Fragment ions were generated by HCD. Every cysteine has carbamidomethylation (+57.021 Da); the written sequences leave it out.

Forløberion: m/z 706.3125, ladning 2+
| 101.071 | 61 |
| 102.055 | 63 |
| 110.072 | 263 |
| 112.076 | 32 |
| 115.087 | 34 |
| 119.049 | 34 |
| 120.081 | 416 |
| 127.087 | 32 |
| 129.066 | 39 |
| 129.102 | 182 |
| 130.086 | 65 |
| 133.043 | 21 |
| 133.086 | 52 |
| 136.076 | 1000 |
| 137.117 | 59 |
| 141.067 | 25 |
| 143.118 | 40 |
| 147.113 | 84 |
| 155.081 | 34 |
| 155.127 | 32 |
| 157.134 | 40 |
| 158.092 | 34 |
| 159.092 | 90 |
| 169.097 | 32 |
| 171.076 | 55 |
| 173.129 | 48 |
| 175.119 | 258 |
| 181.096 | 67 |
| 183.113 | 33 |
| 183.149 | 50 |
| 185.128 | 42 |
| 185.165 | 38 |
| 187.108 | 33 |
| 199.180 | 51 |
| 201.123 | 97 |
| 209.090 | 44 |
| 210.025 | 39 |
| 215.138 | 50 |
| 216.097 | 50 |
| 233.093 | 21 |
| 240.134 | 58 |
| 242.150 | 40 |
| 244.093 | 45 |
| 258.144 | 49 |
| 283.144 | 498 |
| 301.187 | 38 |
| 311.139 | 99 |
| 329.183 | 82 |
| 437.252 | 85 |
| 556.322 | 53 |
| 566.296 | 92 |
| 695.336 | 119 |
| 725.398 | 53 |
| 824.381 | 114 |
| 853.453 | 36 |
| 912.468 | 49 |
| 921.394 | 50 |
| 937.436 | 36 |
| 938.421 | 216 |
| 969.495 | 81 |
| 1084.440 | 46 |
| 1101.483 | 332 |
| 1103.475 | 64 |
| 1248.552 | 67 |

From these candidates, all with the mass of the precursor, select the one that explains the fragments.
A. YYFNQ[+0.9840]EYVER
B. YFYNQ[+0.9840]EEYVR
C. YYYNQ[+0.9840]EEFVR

B = YFYNQ[+0.9840]EEYVR. Matched b and y ions per candidate: 6 for A, 9 for B and 2 for C.

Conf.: near certain, 98%
Interpreted peaks: y1 at 175.119, y3 at 437.252, y4 at 566.296, y5 at 695.336, y6 at 824.381, y7 at 938.421, y8 at 1101.483, y9 at 1248.552, b2 at 311.139, y1-NH3 at 158.092, y7-NH3 at 921.394, a2 at 283.144, NQ[+0.9840]-CO internal at 216.097, NQ[+0.9840] internal at 244.093, imm(E) at 102.055, imm(F) at 120.081, imm(Y) at 136.076